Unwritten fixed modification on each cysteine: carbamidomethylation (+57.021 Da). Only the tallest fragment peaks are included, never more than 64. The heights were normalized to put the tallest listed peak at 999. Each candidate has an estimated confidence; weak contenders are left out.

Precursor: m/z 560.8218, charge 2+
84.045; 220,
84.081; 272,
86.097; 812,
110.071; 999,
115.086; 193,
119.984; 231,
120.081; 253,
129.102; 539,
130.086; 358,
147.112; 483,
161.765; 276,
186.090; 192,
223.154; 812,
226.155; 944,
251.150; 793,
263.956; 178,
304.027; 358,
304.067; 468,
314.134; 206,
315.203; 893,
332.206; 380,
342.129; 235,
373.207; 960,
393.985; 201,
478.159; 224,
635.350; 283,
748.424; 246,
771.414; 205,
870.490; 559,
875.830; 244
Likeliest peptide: HLVGEVLPEK [0.99]
Elemental formula: C51H85N13O15; Calculated monoisotopic mass: 1119.6288 Da; Error: +0.2 ppm; Bonds covered: 5 of 9; From protein: Cytochrome c1, heme protein (TGME49_246540, A0A125YTU2); Position in protein: 205-214; Observed mass: 1119.629 Da; Order taken from the database: H1-L2, G4-V6, P8-E9
Peak assignments: {"y1": 147.112, "y3": 373.207, "y7": 771.414, "y8": 870.490, "b2": 251.150, "b6": 635.350, "b7": 748.424, "y1-H2O": 129.102, "y1-NH3": 130.086, "b3-H2O": 332.206, "a2": 223.154, "immonium E-H2O": 84.045, "immonium K-NH3": 84.081, "immonium L/I": 86.097, "immonium H": 110.071}

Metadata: Sample organism: Toxoplasma gondii. Proteins were digested with trypsin. Acquisition was done on Q Exactive HF.